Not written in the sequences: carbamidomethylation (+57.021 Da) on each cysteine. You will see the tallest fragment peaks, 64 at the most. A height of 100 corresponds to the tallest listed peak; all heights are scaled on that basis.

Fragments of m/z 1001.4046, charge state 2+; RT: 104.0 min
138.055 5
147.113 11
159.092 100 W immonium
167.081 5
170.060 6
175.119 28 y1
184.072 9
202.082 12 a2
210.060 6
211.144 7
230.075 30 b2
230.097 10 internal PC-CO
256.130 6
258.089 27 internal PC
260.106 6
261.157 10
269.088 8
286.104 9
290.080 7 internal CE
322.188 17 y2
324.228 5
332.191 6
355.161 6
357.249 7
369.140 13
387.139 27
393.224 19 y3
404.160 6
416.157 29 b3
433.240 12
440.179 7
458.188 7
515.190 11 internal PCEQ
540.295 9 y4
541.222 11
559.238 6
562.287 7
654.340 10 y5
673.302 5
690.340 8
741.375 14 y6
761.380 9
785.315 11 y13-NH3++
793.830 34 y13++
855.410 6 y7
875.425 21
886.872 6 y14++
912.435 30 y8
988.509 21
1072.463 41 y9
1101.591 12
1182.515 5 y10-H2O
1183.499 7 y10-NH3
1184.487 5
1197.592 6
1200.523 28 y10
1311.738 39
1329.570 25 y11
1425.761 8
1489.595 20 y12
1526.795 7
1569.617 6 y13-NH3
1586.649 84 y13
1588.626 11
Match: NDWPCEQCGNSNFAFR (prob. 99%)
Molecular formula: C84H116N26O28S2
Calculated mass: 2000.7894 Da
Intensity explained: 63%
Bonds covered: 14 of 15
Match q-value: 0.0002
From protein: RNA-binding protein FUS (fust-1, Q18265)
Taxon: Caenorhabditis elegans
Order not shown by the fragments: N1-D2
Likely co-fragmented peptide: DSTTATNPLLLNAQETANK, charge 2, m/z 1001.51; its peaks: y1 147.113, y2 261.157, y3 332.191, y4 433.240, y5 562.287, y6 690.340, y7 761.380, y8 875.425, y9 988.509, y10 1101.591

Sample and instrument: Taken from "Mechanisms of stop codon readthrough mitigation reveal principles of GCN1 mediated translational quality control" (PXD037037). Organisms in this study: Caenorhabditis elegans and Homo sapiens. Proteins were proteolysed with trypsin. For these measurements the instrument was Q Exactive HF and fragmentation was done by HCD.